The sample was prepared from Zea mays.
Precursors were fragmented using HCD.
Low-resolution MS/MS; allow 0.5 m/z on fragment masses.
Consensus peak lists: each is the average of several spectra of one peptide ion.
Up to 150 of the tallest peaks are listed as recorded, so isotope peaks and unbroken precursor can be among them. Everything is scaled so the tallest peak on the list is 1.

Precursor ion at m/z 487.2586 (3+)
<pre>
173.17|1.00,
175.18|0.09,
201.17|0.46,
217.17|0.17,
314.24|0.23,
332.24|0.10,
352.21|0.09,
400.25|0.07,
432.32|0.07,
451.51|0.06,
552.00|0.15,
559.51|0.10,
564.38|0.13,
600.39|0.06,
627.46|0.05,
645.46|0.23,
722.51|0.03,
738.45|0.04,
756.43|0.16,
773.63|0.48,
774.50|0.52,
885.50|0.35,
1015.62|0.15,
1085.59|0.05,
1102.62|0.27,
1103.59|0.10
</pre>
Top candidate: ILMSLQEVDHFK (90%)
PTMs: none; Monoisotopic mass: 1458.7541 Da; Bond coverage: 4 of 11; Order not fixed by the main ion series: I1-M3, L5-Q6, V8-K12
Fragment assignments: 645.46 (y5); 774.50 (y6); 1015.62 (y8); 1102.62 (y9); 552.00 (y9++); 627.46 (y5-H2O); 756.43 (y6-H2O); 885.50 (y7-NH3); 1085.59 (y9-NH3); 1103.59 (y9 iso1)